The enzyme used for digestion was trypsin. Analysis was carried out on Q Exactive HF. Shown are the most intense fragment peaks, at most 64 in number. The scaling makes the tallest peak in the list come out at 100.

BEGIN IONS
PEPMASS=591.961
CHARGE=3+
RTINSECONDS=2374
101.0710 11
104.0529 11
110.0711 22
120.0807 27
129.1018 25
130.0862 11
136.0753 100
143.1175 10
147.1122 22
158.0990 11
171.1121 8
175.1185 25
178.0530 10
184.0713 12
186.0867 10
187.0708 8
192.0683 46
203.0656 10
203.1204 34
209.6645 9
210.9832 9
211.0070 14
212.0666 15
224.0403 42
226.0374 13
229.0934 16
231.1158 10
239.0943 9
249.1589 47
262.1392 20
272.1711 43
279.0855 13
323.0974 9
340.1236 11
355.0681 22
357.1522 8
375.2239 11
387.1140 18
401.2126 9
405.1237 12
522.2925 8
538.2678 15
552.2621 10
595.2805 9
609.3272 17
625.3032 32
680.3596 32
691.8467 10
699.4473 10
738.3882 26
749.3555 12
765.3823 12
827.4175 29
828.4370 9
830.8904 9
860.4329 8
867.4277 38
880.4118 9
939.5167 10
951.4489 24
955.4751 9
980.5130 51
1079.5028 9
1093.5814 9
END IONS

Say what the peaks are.
175.1185 [y1]; 272.1711 [y2]; 401.2126 [y3]; 538.2678 [y4]; 625.3032 [y5]; 738.3882 [y6]; 867.4277 [y7]; 980.5130 [y8]; 691.8467 [y12^2]; 749.3555 [y13^2]; 830.8904 [y14^2]; 249.1589 [a2]; 405.1237 [int. DSDS]; 110.0711 [imm H]; 136.0753 [imm Y]

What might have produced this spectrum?
IYDSDSILELSHEPR
Chance of being right: 99%

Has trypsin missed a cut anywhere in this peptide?
It has none.

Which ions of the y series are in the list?
y1, y2, y3, y4, y5, y6, y7, y8, y12, y13 and y14.

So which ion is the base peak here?
The peak at m/z 136.0753 is assigned to imm Y, which represents the immonium ion of tyrosine.